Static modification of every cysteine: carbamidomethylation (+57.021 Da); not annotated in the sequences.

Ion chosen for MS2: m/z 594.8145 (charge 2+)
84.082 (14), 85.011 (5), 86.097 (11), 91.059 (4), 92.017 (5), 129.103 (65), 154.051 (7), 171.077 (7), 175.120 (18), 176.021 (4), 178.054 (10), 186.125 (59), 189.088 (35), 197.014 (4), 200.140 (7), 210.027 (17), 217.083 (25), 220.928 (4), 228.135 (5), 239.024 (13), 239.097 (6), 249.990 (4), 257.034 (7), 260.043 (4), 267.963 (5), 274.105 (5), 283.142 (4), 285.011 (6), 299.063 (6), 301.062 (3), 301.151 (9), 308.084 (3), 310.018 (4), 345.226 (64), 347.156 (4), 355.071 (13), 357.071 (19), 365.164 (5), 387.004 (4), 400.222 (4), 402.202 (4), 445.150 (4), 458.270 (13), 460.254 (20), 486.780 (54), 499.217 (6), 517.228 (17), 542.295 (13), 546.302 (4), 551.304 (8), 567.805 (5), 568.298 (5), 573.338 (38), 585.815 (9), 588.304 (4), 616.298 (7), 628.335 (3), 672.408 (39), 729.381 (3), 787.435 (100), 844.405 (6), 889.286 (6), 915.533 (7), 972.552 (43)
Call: SEGKDVLDGIR, confident
Monoisotopic mass: 1187.6146 Da
Mass error: -0.1 ppm
Intensity explained: 69%
Bonds covered: 9 of 10
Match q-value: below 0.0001
Assigned peaks: immonium K-NH3 (84.08); immonium L/I (86.10); y1 (175.12); int. GK (186.13); a2 (189.09); b2 (217.08); b3 (274.11); int. GKD (301.15); y3 (345.23); int. GKDV (400.22); b4 (402.20); y8++ (458.27); y4 (460.25); y9++ (486.78); b5-H2O (499.22); b5 (517.23); y10-H2O++ (542.30); y10++ (551.30); y5 (573.34); precursor-H2O++ (585.82); a6 (588.30); b6 (616.30); y6 (672.41); b7 (729.38); y7 (787.44); b8 (844.41); y8 (915.53); y9 (972.55)

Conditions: enzyme=trypsin. The instrument was Q Exactive.